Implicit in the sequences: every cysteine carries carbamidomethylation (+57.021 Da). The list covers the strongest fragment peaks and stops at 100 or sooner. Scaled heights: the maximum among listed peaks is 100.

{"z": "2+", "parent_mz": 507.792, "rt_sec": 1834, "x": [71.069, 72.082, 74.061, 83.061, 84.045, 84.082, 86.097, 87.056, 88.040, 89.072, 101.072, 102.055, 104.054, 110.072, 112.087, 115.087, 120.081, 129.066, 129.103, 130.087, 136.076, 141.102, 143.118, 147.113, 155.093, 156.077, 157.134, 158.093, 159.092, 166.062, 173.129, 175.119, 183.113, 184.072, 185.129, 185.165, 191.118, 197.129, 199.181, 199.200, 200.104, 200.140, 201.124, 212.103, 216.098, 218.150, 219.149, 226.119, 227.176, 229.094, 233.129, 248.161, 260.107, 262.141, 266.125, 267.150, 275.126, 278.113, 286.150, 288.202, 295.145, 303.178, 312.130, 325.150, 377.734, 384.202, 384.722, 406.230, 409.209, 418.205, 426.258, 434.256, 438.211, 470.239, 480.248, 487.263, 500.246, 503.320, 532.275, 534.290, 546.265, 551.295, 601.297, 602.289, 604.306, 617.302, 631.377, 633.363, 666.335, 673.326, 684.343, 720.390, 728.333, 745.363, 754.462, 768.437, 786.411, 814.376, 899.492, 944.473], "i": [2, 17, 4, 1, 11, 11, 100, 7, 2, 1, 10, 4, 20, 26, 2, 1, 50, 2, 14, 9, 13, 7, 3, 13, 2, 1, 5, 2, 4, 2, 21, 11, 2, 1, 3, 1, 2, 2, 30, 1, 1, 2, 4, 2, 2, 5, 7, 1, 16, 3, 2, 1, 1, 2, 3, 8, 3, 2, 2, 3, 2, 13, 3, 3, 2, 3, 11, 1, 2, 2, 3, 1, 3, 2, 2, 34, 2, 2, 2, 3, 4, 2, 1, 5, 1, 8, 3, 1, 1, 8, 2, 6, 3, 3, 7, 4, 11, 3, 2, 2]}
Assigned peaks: 147.113 -> y1 +K; 218.150 -> y2 +A; 503.320 -> y5 +TAI; 631.377 -> y6 +Q; 768.437 -> y7 +H; 384.722 -> y7++; 434.256 -> y8++ +V; 384.202 -> b3 +FVH; 684.343 -> b6 +QTA; 129.103 -> y1-H2O; 130.087 -> y1-NH3; 200.140 -> y2-H2O; 201.124 -> y2-NH3; 666.335 -> b6-H2O; 219.149 -> a2; 438.211 -> internal-HQTA; 72.082 -> imm. V; 74.061 -> imm. T; 84.045 -> imm. Q-NH3; 84.082 -> imm. K-NH3; 86.097 -> imm. L/I; 101.072 -> imm. Q; 110.072 -> imm. H; 120.081 -> imm. F
Peptide: FVHQTAIAK
Conf.: 95%
Theoretical neutral mass: 1013.5658 Da
Matched intensity: 47%
Neutral mass: 1013.569 Da
Peptide ends: one end was not made by the enzyme
Order taken from the database: T5-A6

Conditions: Proteins were digested with trypsin. How were the ions fragmented? By HCD.